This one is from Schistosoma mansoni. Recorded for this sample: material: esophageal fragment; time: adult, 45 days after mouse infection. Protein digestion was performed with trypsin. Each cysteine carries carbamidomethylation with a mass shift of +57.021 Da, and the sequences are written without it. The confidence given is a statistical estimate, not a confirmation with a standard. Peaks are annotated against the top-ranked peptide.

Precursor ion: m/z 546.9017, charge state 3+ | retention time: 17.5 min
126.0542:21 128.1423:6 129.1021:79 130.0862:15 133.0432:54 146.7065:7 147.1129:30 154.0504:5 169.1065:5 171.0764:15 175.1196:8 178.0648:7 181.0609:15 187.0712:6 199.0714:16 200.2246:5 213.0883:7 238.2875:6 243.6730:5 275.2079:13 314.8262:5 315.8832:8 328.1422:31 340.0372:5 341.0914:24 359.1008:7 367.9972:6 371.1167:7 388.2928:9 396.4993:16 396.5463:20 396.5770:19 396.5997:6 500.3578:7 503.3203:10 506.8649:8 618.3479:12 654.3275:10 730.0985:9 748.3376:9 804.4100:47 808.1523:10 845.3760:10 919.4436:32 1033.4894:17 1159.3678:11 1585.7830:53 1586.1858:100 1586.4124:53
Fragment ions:
* 147.1129 = y1 +K
* 275.2079 = y2 +K
* 388.2928 = y3 +L
* 503.3203 = y4 +D
* 618.3479 = y5 +D
* 804.4100 = y7 +GE
* 919.4436 = y8 +D
* 1033.4894 = y9 +N
* 129.1021 = y1-H2O
* 130.0862 = y1-NH3
* 199.0714 = b2-H2O
* 359.1008 = b3-H2O
* 133.0432 = immonium C(cam)
Candidates:
1. ESCQTNDGEDDLKK, high
Calculated monoisotopic mass: 1637.6839 Da
Error: -0.4 ppm
Backbone bonds with an ion: 8 of 13
Source protein: COP9 signalosome complex subunit 2 (G4V8G0)
Residues: 176-189
Organism: Schistosoma mansoni